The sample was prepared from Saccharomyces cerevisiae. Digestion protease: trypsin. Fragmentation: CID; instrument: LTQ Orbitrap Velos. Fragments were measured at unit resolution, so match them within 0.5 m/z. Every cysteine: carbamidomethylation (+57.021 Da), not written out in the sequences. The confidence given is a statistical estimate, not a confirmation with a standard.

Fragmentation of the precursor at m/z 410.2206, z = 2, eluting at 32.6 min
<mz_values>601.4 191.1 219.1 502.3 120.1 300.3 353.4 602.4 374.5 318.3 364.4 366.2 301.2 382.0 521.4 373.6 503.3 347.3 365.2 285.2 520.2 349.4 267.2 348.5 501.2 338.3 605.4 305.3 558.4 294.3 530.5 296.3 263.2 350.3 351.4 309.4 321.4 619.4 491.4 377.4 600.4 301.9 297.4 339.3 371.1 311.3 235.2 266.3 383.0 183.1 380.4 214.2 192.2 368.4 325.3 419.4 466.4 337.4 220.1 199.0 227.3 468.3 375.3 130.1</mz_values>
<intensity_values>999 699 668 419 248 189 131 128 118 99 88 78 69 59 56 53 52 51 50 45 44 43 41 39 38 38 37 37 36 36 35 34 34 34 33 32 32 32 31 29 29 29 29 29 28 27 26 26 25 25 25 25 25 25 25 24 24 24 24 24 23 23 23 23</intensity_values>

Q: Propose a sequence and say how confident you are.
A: AFVSDFK[Label:13C(6)]
Certainty: high, 90%

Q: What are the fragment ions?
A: 120.1 (imm F), 191.1 (a2), 219.1 (b2), 300.3 (y2), 318.3 (b3), 502.3 (y4), 503.3 (y4 isotope), 520.2 (b5), 601.4 (y5), 602.4 (y5 isotope)